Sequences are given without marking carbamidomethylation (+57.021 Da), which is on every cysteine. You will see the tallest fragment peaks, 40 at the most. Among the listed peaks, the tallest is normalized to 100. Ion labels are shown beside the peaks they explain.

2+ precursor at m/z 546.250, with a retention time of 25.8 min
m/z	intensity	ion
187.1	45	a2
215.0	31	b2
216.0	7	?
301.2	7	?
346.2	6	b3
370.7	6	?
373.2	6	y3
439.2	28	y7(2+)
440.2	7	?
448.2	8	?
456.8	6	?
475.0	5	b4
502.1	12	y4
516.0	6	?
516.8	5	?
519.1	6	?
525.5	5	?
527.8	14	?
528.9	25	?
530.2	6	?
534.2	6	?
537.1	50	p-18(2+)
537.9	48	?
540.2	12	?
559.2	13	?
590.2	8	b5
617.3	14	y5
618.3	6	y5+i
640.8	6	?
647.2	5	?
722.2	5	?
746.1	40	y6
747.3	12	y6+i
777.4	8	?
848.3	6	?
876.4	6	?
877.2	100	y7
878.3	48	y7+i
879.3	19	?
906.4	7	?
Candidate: TLMEDEPEK
Conf.: confident
Chemical formula: C45H74N10O19S
Calculated monoisotopic mass: 1090.4852 Da
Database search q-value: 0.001
Neutral mass: 1090.485 Da
Order not shown by the fragments: T1-L2, P7-K9

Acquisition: Digestion was done with trypsin. Fragment ions were generated by CID. Fragment tolerance: 0.5 m/z.